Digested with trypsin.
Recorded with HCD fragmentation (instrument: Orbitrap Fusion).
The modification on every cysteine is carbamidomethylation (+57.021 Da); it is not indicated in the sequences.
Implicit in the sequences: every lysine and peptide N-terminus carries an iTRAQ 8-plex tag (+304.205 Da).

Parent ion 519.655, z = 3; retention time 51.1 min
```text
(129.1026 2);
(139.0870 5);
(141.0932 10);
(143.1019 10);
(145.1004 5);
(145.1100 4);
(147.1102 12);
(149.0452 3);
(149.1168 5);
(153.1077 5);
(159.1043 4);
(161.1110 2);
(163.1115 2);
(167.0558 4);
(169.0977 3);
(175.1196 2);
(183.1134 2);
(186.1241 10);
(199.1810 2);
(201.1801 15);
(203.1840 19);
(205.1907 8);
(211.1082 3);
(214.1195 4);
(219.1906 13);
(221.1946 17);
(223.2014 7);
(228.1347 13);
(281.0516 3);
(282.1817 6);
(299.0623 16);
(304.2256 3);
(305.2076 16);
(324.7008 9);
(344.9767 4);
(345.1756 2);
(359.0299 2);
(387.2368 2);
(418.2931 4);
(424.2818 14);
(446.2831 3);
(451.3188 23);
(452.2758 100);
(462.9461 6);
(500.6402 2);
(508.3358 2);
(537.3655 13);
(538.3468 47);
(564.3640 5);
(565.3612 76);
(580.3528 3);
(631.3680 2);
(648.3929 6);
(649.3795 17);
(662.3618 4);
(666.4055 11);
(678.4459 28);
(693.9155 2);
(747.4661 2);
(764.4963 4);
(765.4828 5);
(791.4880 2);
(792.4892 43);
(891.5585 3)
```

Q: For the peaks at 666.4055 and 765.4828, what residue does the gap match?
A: The residue mass of valine (V) is 99.0684, which matches the gap of 99.0773.

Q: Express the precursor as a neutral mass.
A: From (m/z − 1.00728) × 3 we get 1555.943 Da.

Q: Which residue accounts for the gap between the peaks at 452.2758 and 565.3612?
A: Taking the difference yields 113.0854, in agreement with leucine or isoleucine (L/I), residue mass 113.0841.

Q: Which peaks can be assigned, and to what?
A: 451.3188 = y(1), 538.3468 = y(2), 666.4055 = y(3), 765.4828 = y(4), 452.2758 = b(1), 565.3612 = b(2), 678.4459 = b(3), 792.4892 = b(4), 891.5585 = b(5), 648.3929 = y(3)-H2O, 649.3795 = y(3)-NH3, 324.7008 = y(3)-H2O 2+, 747.4661 = y(4)-H2O, 424.2818 = a(1), 537.3655 = a(2), 764.4963 = a(4), 186.1241 = int NV-CO, 214.1195 = int NV, 228.1347 = int LN

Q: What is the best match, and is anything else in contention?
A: FILNVQSK
Probability correct: 99%

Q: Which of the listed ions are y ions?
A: y1, y2, y3 and y4.